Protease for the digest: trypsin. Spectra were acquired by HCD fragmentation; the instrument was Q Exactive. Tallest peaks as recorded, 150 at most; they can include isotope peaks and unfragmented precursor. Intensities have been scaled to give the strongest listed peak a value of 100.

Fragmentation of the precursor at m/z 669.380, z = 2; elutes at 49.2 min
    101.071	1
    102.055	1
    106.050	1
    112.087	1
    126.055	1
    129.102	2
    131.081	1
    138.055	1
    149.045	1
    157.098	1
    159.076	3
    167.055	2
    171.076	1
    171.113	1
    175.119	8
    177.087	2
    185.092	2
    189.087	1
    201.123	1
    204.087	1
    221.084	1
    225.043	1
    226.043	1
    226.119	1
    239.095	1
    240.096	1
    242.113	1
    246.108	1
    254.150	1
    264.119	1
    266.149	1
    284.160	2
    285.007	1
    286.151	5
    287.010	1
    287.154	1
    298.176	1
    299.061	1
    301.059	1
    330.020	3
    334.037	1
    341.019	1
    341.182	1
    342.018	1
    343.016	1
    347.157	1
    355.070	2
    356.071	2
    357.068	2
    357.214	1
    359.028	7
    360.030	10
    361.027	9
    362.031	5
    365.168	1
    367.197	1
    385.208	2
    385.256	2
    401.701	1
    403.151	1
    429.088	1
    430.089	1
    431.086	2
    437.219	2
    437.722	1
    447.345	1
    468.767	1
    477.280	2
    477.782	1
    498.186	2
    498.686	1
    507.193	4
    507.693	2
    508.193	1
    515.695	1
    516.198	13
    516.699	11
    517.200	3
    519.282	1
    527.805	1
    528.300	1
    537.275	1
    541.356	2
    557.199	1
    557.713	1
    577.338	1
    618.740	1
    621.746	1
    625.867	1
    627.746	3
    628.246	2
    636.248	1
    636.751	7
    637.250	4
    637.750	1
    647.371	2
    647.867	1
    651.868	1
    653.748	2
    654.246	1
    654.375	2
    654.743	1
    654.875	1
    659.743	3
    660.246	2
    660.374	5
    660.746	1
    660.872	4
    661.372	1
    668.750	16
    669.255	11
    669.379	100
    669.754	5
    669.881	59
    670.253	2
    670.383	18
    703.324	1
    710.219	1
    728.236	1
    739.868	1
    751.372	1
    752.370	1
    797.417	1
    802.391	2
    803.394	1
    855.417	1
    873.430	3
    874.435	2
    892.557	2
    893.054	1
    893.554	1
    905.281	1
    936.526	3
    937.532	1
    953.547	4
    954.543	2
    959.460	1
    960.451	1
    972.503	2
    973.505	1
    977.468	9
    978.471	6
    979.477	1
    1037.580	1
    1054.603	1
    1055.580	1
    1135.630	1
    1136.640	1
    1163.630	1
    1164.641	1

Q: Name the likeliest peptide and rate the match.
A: SPVTPVSERPIR, very high, 99%

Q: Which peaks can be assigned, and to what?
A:
102.055  imm. E
112.087  imm. R-NH3
157.098  a2
175.119  y1
185.092  b2
266.149  b3-H2O
284.160  b3
298.176  int. PVT
357.214  a4
367.197  b4-H2O
385.208  b4
385.256  y3
468.767  y8-NH3^2+
477.280  y8^2+
477.782  y8^2+ isotope
527.805  y9^2+
541.356  y4
577.338  y10^2+
625.867  y11^2+
660.374  p-H2O^2+
660.872  p-H2O^2+ isotope
661.372  p-H2O^2+ 2nd isotope
669.379  p^2+
669.881  p^2+ isotope
670.383  p^2+ 2nd isotope
936.526  y8-NH3
937.532  y8-NH3 isotope
953.547  y8
954.543  y8 isotope
1037.580  y9-NH3
1054.603  y9
1136.640  y10-NH3

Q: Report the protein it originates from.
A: DEK domain-containing chromatin-associated protein 1 (DEK1, Q9SMM8), residues 52 to 63 (other genes whose proteins hold it: 1).

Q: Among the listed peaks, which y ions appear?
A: y1, y3, y4, y8, y9, y10 and y11.